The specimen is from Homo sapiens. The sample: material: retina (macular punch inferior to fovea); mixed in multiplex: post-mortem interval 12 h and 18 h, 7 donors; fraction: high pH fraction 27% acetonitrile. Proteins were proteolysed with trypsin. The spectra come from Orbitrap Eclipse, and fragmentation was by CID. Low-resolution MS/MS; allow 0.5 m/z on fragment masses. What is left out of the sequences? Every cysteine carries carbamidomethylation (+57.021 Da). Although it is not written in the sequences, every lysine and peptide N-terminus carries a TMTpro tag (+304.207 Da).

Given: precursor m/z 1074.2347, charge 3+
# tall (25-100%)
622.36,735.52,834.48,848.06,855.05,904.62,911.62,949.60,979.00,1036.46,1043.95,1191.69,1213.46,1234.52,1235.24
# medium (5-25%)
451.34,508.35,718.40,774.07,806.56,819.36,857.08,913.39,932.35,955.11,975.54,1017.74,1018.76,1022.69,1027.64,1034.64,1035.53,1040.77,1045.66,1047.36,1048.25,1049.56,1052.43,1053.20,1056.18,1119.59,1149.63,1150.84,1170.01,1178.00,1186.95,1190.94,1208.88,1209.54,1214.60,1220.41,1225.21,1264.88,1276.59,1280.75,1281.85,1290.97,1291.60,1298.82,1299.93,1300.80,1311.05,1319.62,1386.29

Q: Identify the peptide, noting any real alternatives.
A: AQNSTELAAEEYTLMSIDTIINGK
Posterior probability: 99%

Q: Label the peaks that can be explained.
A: 451.34: y1+, 508.35: y2+, 622.36: y3+, 735.52: y4+, 806.56: b5+ or b12++, 848.06: b13-H2O++, 857.08: b13++, 904.62: b14-H2O++, 949.60: y6+, 979.00: b15++, 1022.69: b16++, 1119.59: b8+, 1234.52: b20-H2O++, 1264.88: y9+, 1319.62: b10+

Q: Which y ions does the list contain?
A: y1, y2, y3, y4, y6 and y9.

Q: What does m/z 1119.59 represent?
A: The annotation at m/z 1119.59 is b8+, which stands for the first 8 residues (AQNSTELA), charge 1+.

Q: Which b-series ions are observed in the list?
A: b8, b10, b13, b15 and b16.